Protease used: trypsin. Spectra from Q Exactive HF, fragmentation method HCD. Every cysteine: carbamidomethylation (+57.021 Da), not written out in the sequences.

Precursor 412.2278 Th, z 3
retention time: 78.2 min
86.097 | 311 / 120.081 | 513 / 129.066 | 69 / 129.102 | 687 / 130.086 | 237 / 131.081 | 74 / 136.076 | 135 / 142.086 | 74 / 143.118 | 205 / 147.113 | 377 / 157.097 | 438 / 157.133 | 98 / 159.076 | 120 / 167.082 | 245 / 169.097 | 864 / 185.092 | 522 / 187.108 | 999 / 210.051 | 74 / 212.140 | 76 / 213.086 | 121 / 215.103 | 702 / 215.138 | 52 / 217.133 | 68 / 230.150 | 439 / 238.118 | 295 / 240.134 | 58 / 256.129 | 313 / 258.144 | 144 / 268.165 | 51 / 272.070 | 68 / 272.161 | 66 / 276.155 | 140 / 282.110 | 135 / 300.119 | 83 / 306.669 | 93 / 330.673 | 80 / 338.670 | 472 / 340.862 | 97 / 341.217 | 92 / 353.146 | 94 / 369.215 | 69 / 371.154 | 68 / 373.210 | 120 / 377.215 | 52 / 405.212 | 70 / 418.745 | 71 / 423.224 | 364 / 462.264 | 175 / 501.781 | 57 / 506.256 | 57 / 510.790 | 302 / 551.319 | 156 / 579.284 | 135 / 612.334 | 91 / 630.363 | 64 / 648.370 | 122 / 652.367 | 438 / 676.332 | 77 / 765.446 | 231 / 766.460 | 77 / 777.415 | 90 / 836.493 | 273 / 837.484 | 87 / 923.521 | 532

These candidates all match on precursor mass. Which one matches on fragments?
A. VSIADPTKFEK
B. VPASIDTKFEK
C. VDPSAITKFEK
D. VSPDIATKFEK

C, VDPSAITKFEK.

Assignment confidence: very strong, 99%
Identified fragments:
147.113,y1
276.155,y2
423.224,y3
551.319,y4
652.367,y5
765.446,y6
836.493,y7
418.745,y7²⁺
923.521,y8
462.264,y8²⁺
510.790,y9²⁺
340.862,y9³⁺
215.103,b2
129.102,y1-H2O
130.086,y1-NH3
258.144,y2-H2O
405.212,y3-H2O
501.781,y9-H2O²⁺
187.108,a2
131.081,int. SA-CO
157.097,int. PS-CO
159.076,int. SA
167.082,int. PS-H2O
185.092,int. PS
212.140,int. TK-H2O
213.086,int. DP
215.138,int. IT
230.150,int. TK
238.118,int. PSA-H2O
256.129,int. PSA
272.161,int. SAI
282.110,int. DPS-H2O
300.119,int. DPS
369.215,int. PSAI
371.154,int. DPSA
373.210,int. SAIT
86.097,immonium L/I
120.081,immonium F